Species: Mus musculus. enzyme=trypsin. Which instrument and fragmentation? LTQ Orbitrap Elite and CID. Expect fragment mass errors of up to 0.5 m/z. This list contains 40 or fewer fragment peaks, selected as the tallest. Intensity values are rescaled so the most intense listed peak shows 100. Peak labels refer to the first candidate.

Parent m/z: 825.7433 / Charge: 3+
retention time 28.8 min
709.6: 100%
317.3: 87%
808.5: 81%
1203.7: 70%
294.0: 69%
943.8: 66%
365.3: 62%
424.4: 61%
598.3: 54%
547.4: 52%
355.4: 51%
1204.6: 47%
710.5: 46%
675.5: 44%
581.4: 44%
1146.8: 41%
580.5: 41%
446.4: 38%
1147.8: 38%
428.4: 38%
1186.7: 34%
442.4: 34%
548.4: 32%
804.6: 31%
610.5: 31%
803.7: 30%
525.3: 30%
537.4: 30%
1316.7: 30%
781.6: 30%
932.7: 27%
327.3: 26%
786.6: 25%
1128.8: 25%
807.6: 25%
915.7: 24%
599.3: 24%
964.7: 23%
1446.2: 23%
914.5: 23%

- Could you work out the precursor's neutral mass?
  M = (m/z − 1.00728) × 3 = 2474.208 Da.

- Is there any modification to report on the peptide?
  Nope.

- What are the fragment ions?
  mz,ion
317.3,y3 +LGK
446.4,y4 +E
547.4,y5 +T
675.5,y6 +Q
803.7,y7 +Q
1146.8,y10 +NTQ
1203.7,y11 +G
1316.7,y12 +L
365.3,b4
581.4,b6 +SE
709.6,b7 +Q
580.5,b11²⁺
786.6,y7-NH3
914.5,y8-NH3
710.5,b7 13C
1147.8,y10 13C
1204.6,y11 13C

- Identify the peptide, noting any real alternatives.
  - PPVASEQPHSELGNTQQQTELGK (very high, 99%)

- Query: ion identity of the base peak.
  The peak at m/z 709.6 comes from b7, that is, the first 7 residues (PPVASEQ), charge 1+.

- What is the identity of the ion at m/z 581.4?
  The ion b6 gives the peak at m/z 581.4; it corresponds to the first 6 residues (PPVASE), charge 1+.